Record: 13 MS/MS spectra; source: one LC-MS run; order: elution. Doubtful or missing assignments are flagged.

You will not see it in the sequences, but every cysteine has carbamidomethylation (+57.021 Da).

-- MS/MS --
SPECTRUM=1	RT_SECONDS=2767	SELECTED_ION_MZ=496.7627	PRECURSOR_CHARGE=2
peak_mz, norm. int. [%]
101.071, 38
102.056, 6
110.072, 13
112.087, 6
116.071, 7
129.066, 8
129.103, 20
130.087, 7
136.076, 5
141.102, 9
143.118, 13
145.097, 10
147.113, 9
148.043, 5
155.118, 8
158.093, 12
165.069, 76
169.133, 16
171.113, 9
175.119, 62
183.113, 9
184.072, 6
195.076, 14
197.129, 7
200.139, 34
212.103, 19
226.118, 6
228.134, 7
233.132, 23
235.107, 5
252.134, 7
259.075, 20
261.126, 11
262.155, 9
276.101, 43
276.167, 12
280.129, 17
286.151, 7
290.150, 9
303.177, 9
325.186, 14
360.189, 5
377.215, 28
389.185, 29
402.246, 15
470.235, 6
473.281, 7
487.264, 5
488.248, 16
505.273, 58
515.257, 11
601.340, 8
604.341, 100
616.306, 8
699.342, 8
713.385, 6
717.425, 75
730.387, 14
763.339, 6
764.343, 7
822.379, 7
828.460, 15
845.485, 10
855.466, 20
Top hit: DLYLNAGAR
Certainty: about even
Peak labels: 175.119 [y1 +R] | 303.177 [y3 +GA] | 488.248 [y5 +NA] | 601.340 [y6 +L] | 505.273 [b4] | 158.093 [y1-NH3] | 286.151 [y3-NH3] | 487.264 [b4-H2O] | 112.087 [Imm-R-NH3] | 136.076 [Imm-Y]

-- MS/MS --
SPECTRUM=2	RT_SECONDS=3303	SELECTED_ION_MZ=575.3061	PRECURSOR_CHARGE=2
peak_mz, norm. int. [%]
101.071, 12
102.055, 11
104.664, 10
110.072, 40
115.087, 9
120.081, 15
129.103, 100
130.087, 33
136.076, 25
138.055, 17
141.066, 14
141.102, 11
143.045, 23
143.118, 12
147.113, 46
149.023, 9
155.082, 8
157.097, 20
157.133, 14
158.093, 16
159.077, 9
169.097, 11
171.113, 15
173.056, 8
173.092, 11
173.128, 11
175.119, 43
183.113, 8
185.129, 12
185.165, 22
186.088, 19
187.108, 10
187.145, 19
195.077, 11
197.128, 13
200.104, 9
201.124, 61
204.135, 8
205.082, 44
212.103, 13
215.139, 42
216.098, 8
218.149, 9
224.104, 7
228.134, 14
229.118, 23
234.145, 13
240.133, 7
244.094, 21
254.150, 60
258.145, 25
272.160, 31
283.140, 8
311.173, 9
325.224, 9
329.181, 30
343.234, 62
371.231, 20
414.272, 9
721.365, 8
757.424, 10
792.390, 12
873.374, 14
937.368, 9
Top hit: not identified

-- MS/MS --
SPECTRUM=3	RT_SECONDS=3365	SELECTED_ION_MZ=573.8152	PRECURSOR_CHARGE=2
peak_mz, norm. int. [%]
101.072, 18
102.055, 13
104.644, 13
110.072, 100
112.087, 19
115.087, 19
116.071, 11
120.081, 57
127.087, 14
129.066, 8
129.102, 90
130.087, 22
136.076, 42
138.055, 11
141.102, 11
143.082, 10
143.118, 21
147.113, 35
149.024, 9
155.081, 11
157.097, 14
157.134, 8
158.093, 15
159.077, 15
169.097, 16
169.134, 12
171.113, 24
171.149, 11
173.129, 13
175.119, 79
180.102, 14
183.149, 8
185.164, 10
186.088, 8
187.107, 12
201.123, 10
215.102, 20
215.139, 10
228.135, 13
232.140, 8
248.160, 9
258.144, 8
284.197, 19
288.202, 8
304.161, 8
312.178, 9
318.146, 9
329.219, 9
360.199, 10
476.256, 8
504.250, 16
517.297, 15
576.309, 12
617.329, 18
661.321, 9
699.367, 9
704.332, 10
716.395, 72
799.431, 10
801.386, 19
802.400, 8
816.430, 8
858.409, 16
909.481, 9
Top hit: not identified

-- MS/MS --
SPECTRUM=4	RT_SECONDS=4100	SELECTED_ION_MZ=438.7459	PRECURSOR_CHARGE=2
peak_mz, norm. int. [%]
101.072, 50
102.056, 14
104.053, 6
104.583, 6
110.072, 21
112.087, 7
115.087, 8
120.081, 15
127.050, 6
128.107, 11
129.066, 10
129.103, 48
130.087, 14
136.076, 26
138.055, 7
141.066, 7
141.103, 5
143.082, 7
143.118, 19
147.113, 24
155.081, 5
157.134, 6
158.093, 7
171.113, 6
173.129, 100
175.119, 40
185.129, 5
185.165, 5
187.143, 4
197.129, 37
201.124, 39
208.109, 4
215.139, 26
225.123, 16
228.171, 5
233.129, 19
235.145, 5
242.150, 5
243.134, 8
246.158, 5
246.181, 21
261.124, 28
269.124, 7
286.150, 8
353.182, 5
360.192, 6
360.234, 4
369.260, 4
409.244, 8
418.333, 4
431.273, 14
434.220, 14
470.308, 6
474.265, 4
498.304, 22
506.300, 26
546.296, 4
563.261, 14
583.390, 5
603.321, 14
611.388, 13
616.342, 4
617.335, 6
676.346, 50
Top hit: ELQPYVK
Certainty: highly likely
Peak labels: 147.113 [y1 +K] | 246.181 [y2 +V] | 409.244 [y3 +Y] | 506.300 [y4 +P] | 243.134 [b2 +EL] | 129.103 [y1-H2O] | 130.087 [y1-NH3] | 228.171 [y2-H2O] | 617.335 [y5-NH3] | 225.123 [b2-H2O] | 353.182 [b3-H2O] | 102.056 [a1] | 215.139 [a2] | 360.192 [int(PYV)] | 101.072 [Imm-Q] | 136.076 [Imm-Y]

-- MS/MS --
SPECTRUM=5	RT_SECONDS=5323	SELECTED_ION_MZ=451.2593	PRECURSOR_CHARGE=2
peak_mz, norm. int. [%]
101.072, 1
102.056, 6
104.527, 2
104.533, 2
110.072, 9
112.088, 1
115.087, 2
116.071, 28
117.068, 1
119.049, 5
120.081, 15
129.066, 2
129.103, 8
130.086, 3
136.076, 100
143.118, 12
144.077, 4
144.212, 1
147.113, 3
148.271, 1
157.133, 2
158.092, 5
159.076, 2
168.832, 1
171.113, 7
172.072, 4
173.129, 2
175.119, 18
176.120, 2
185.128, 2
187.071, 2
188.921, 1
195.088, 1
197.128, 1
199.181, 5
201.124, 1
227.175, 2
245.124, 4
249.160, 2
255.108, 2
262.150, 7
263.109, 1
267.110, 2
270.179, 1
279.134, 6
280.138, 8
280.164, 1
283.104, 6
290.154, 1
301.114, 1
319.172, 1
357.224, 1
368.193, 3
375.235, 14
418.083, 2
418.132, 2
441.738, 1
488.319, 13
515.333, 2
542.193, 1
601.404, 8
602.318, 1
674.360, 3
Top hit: none found

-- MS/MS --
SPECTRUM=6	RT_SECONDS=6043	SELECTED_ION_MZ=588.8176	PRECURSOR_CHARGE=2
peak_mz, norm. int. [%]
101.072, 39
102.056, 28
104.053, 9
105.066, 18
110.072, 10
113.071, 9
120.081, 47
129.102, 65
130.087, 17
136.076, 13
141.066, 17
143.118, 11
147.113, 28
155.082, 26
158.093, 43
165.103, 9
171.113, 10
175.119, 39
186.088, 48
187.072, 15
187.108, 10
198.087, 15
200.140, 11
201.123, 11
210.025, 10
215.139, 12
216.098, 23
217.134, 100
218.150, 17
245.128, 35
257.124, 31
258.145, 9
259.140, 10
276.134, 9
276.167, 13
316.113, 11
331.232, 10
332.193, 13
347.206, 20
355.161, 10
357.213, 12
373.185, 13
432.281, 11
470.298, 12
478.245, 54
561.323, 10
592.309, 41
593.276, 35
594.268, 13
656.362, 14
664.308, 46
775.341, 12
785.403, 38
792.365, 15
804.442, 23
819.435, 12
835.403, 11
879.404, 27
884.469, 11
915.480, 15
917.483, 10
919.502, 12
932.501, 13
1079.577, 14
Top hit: none found
Part of the spectrum fits: KEVLGEEVSQADMATR (3+, m/z 588.29): 175.119 [y1] | 258.145 [b2] | 276.167 [y2] | 347.206 [y3] | 357.213 [b3] | 470.298 [b4] | 478.245 [y4] | 656.362 [b6] | 664.308 [y6] | 785.403 [b7] | 792.365 [y7] | 879.404 [y8] | 884.469 [b8]

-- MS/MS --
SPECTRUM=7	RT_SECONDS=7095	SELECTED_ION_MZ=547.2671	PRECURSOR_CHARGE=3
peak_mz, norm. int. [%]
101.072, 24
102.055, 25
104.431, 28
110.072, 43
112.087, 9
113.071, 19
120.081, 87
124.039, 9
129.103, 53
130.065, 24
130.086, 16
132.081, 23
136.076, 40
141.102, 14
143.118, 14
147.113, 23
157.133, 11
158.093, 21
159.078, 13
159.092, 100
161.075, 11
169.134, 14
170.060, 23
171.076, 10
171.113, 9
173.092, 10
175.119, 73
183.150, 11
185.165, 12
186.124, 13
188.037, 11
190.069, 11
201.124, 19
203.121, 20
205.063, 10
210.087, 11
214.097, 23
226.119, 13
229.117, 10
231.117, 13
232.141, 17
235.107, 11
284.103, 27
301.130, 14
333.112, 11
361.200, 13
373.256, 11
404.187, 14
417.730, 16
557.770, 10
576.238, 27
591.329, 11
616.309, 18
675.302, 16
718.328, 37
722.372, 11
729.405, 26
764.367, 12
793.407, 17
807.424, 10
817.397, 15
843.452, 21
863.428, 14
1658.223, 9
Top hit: no confident match

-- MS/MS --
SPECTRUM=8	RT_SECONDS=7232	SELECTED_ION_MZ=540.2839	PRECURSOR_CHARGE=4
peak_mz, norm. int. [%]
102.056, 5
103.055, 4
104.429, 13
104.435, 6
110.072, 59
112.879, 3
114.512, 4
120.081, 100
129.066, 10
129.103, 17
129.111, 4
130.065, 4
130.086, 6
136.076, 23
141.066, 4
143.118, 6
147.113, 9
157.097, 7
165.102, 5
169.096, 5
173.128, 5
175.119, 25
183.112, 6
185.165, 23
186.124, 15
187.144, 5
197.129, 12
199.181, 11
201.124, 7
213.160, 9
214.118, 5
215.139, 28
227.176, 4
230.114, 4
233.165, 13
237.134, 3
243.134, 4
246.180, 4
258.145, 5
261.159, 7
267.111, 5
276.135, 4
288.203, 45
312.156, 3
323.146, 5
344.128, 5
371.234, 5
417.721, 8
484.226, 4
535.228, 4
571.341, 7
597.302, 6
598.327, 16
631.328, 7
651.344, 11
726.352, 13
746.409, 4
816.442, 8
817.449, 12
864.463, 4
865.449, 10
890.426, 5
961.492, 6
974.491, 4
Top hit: VLITVHGQPDHAGTTPMDIR
Certainty: about even
Peak labels: 175.119 [y1 +R] | 288.203 [y2 +I] | 631.328 [y5 +PMD] | 890.426 [y8 +GTT] | 961.492 [y9 +A] | 213.160 [b2 +VL] | 185.165 [a2] | 230.114 [int(AGT)] | 323.146 [int(HGQ)] | 344.128 [int(PMD)] | 110.072 [Imm-H]

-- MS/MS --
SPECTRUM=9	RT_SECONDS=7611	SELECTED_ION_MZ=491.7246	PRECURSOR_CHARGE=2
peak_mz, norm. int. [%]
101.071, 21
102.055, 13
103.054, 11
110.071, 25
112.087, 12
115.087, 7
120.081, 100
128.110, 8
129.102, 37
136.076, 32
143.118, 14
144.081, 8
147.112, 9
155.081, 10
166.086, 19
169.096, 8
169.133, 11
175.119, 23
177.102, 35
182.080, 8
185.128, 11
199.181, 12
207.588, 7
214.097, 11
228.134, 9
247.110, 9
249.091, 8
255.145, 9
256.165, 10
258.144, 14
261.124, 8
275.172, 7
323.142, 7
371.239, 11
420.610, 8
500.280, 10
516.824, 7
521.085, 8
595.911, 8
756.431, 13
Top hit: unidentified

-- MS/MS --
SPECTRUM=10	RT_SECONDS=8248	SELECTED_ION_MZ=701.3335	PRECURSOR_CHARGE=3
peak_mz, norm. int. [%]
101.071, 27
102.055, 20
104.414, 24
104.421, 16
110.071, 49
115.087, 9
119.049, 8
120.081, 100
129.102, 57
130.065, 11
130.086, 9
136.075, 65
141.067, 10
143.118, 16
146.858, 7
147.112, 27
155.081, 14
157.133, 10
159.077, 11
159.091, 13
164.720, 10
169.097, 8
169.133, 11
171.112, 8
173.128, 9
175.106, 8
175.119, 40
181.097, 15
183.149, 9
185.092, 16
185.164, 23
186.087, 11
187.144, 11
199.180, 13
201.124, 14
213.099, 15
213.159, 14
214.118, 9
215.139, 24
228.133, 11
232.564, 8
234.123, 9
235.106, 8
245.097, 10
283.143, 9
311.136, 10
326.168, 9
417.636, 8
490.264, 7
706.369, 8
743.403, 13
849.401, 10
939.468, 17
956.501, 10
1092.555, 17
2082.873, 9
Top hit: unassigned

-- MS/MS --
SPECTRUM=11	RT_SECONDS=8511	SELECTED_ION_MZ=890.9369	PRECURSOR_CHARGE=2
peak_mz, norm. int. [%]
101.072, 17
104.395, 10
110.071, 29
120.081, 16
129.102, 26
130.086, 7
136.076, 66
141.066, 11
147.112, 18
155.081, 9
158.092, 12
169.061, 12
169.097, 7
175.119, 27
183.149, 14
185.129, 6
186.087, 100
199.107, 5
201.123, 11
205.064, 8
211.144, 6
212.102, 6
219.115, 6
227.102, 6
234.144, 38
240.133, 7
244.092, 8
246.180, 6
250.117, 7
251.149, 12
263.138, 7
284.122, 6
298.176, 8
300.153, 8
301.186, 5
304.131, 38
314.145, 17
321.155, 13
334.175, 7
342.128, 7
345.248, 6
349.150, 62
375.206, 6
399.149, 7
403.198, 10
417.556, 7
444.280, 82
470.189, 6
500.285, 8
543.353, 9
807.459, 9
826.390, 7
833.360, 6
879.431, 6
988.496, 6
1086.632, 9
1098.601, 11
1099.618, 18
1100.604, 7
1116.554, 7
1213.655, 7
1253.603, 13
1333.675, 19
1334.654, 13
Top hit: not identified

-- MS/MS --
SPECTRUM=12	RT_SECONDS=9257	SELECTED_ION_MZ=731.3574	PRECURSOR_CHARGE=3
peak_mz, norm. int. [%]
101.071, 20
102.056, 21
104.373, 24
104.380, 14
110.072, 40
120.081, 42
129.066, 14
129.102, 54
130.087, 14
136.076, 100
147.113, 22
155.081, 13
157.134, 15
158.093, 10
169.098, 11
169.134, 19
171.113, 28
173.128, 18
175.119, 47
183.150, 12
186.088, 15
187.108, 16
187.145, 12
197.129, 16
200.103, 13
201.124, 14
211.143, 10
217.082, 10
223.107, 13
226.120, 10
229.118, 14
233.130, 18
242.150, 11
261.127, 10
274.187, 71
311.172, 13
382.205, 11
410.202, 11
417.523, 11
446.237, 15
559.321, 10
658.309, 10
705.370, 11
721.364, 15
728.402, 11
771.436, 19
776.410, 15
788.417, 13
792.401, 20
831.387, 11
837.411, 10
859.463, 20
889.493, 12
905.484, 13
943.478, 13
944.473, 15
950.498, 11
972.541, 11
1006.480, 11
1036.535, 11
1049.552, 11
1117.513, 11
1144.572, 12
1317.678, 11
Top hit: VSDKDAQSLLEEM[Oxidation]GNLGDVR
Certainty: highly likely
Peak labels: 175.119 [y1 +R] | 274.187 [y2 +V] | 446.237 [y4 +GD] | 559.321 [y5 +L] | 187.108 [b2 +VS] | 831.387 [b8] | 944.473 [b9 +L] | 158.093 [y1-NH3] | 169.098 [b2-H2O] | 101.071 [Imm-Q] | 102.056 [Imm-E]

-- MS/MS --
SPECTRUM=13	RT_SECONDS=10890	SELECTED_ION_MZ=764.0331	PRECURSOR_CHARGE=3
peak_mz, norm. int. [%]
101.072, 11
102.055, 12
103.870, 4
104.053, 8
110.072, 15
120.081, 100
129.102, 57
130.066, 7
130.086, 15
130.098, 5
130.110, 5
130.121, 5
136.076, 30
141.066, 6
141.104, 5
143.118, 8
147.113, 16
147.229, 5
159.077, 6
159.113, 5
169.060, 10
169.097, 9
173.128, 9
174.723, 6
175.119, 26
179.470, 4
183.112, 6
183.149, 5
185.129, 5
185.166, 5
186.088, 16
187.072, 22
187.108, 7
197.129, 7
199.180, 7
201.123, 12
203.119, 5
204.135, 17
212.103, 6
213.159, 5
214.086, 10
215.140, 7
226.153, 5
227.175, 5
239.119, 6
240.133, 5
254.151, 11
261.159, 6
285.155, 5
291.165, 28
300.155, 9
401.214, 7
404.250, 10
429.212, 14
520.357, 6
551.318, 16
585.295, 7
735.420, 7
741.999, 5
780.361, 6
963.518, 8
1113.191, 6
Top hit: EGIFM[Oxidation]YGGRGDEPNSLFISGK
Certainty: highly likely
Peak labels: 147.113 [y1 +K] | 204.135 [y2 +G] | 291.165 [y3 +S] | 404.250 [y4 +I] | 551.318 [y5 +F] | 187.072 [b2 +EG] | 300.155 [b3 +I] | 129.102 [y1-H2O] | 130.086 [y1-NH3] | 187.108 [y2-NH3] | 169.060 [b2-H2O] | 429.212 [b4-H2O] | 102.055 [a1] | 159.077 [a2] | 173.128 [int(SL-CO)] | 183.112 [int(SL-H2O)] | 201.123 [int(SL)] | 212.103 [int(PN)] | 261.159 [int(IF)] | 104.053 [Imm-M] | 120.081 [Imm-F] | 136.076 [Imm-Y]

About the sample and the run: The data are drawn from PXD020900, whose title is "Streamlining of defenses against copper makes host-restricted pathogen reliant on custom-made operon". Sample source (organism): Bordetella bronchiseptica. Sample details: material: cells; medium: Stainer-Scholte medium. Proteins were subjected to digestion with trypsin. Measured on Q Exactive.